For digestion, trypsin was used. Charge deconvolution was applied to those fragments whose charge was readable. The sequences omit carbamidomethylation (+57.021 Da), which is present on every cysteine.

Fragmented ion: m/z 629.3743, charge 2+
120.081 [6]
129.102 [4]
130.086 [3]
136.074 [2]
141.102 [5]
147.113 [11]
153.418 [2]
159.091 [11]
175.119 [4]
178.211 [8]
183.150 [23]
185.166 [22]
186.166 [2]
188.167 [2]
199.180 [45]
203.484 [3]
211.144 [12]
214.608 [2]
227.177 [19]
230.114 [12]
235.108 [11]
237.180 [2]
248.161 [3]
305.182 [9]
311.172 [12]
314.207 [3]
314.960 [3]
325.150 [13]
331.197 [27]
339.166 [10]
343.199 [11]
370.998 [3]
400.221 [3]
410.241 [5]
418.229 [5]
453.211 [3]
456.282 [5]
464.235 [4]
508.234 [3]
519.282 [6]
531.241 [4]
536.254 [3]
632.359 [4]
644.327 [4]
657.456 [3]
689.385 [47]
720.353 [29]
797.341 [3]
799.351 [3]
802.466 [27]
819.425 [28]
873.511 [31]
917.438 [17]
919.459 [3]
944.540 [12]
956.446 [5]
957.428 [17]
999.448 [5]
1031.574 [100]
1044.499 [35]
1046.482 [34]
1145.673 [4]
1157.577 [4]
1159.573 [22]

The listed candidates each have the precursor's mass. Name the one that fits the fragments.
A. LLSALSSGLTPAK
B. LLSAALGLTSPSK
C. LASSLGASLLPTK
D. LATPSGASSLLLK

LLSAALGLTSPSK (B).

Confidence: confident, 99%
Interpreted peaks: 147.113 (y1), 331.197 (y3), 418.229 (y4), 519.282 (y5), 632.359 (y6), 689.385 (y7), 802.466 (y8), 873.511 (y9), 944.540 (y10), 1031.574 (y11), 227.177 (b2), 314.207 (b3), 456.282 (b5), 129.102 (y1-H2O), 130.086 (y1-NH3), 400.221 (y4-H2O), 199.180 (a2), 230.114 (internal SAA), 343.199 (internal LSAA)